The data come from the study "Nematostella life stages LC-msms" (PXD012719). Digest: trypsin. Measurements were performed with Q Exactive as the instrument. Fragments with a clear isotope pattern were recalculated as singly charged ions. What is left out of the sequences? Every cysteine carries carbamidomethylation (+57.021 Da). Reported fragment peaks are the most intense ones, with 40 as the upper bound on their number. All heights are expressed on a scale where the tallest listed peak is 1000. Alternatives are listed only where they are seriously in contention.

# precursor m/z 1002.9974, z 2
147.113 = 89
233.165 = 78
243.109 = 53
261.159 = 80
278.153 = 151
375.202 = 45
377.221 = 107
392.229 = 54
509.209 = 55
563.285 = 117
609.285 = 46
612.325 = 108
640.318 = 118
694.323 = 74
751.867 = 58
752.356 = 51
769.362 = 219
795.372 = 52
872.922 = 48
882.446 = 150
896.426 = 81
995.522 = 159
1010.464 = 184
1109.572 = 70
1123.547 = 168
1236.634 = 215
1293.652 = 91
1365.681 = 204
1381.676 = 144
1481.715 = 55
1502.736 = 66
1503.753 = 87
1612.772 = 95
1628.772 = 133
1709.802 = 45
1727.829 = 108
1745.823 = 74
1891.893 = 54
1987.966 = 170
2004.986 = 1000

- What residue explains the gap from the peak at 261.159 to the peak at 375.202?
  The gap equals 114.043 and corresponds to asparagine (N), which has a residue mass of 114.043.

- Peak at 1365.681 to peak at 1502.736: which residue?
  The match is histidine (H): gap 137.055, residue mass 137.059.

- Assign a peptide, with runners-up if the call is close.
  LFNQHELLNTTMGEVMK, probability 99%

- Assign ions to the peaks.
  y(1)	147.113
y(2)	278.153
y(3)	377.221
y(5)	563.285
y(6)	694.323
y(7)	795.372
y(8)	896.426
y(9)	1010.464
y(10)	1123.547
y(11)	1236.634
y(12)	1365.681
y(13)	1502.736
y(13)^2	751.867
y(15)^2	872.922
y(16)	1891.893
b(2)	261.159
b(3)	375.202
b(5)	640.318
b(6)	769.362
b(7)	882.446
b(8)	995.522
b(9)	1109.572
b(14)	1628.772
b(15)	1727.829
y(14)-18	1612.772
b(11)-18	1293.652
b(13)-18	1481.715
a(2)	233.165
a(5)	612.325
precursor	2004.986
int(NQ)	243.109
int(NQHE)	509.209

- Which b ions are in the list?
  b2, b3, b5, b6, b7, b8, b9, b14 and b15.

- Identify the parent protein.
  Enoyl reductase (ER) domain-containing protein (NEMVEDRAFT_v1g86996, A7RMP3), residues 327 to 343.

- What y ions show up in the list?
  y1, y2, y3, y5, y6, y7, y8, y9, y10, y11, y12, y13, y15 and y16.

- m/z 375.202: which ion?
  What appears at m/z 375.202 is b(3), namely the first 3 residues (LFN), charge 1+.